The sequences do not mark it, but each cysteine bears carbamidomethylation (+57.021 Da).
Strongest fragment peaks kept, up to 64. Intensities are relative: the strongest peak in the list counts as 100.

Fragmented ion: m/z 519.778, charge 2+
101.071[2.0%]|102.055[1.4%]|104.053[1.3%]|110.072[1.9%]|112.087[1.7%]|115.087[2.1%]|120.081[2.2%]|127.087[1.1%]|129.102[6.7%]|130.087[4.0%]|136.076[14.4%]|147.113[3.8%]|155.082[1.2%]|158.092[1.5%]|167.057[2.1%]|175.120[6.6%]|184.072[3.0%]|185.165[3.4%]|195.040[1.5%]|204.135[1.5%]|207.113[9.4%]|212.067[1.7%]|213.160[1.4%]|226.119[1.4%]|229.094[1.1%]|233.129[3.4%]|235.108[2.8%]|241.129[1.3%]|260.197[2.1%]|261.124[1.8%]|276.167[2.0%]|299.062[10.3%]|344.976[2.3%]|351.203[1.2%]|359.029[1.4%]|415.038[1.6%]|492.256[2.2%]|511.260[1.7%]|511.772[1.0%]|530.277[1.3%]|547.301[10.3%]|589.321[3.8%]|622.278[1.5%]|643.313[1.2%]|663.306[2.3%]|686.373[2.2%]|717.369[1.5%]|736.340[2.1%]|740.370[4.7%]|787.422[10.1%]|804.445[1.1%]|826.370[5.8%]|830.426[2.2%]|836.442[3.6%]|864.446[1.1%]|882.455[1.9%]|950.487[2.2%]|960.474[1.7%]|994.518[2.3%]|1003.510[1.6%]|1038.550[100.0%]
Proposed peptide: AYTRPQFR
Certainty: near certain, 99%
Chemical formula: C47H71N15O12
Backbone bonds with an ion: 5 of 7
From protein: Large ribosomal subunit protein uL23 (RPL23A, P41165)
Position in protein: 48-55
Organism: Trypanosoma brucei
Measured neutral mass: 1037.541 Da
Marked peaks: Imm-Q at 101.071, Imm-R-NH3 at 112.087, Imm-F at 120.081, Imm-Y at 136.076, y1-NH3 at 158.092, y1 at 175.120, a2 at 207.113, b2 at 235.108, b4 at 492.256, prec-NH3++ at 511.260, y4-NH3 at 530.277, y4 at 547.301, b5 at 589.321, y5-NH3 at 686.373, b6 at 717.369, y6-NH3 at 787.422, y6 at 804.445, a7 at 836.442, b7 at 864.446, y7-NH3 at 950.487, prec at 1038.550

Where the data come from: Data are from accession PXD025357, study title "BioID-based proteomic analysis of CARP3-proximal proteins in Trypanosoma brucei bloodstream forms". Source species: Trypanosoma brucei. Digestion protease: trypsin. The data come from Q Exactive. Fragment m/z values are singly charged equivalents where a charge could be assigned, and as recorded otherwise.